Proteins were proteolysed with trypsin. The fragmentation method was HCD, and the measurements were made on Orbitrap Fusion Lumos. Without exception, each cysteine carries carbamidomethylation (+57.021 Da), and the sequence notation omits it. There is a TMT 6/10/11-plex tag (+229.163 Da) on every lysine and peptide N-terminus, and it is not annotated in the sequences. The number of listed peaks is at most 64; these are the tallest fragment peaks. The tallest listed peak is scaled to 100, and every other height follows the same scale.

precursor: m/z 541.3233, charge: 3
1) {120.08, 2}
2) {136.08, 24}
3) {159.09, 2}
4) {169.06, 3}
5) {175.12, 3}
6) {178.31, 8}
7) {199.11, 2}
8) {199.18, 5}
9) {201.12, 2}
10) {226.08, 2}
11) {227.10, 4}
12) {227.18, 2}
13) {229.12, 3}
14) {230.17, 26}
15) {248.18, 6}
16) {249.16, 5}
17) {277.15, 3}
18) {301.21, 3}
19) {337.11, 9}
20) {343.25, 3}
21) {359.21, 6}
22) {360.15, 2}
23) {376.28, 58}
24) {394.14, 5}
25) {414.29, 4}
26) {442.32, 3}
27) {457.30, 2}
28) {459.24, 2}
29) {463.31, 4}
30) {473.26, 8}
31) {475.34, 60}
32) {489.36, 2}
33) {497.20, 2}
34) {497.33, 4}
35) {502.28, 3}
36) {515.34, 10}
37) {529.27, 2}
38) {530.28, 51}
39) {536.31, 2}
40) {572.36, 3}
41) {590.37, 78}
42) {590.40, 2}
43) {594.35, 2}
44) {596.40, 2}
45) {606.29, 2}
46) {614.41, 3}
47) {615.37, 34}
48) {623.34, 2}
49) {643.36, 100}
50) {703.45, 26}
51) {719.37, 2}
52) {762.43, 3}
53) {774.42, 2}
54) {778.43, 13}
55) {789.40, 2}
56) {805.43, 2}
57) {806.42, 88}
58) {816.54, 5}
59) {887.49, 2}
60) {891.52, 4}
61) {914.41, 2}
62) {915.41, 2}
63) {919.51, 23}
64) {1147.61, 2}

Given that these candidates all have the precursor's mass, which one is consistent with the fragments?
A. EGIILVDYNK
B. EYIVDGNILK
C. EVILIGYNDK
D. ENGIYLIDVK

Selected: D, ENGIYLIDVK. Matched ions (b and y): 2 for A, 3 for B, 2 for C and 12 for D.

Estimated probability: 99%
Matched peaks: imm Y 136.08, internal LI-CO 199.18, internal ID-CO 201.12, internal LI 227.18, internal ID 229.12, whole tag 230.17, internal IY-CO 249.16, internal IY 277.15, b1 359.21, y1 376.28, b2 473.26, y2 475.34, a3 502.28, b3 530.28, y3-H2O 572.36, y3 590.37, a4 615.37, b4 643.36, y4 703.45, a5 778.43, b5-NH3 789.40, b5 806.42, y5 816.54, a6 891.52, b6 919.51, b8 1147.61